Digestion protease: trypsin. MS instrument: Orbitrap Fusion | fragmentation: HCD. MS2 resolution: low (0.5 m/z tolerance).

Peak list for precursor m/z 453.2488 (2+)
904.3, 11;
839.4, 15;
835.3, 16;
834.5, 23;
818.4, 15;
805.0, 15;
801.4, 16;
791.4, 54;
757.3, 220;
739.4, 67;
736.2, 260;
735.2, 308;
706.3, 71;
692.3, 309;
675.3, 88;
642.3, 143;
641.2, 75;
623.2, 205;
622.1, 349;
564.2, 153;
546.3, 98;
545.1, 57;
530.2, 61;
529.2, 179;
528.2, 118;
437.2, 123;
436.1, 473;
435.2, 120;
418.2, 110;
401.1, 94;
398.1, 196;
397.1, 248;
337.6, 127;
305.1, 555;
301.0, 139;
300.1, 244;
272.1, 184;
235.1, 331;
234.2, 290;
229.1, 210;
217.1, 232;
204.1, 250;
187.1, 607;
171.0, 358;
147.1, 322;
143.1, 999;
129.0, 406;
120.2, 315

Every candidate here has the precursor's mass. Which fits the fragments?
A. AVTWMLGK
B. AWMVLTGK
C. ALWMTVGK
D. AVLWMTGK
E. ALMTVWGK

AVLWMTGK, labeled D.

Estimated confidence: 99%
Identified fragments: 129.0 y1-18, 143.1 a2, 147.1 y1, 171.0 b2, 187.1 y2-17, 204.1 y2, 305.1 y3, 418.2 y4-18 or y7^2+, 436.1 y4, 437.2 y4 isotope, 622.1 y5, 735.2 y6, 834.5 y7, 835.3 y7 isotope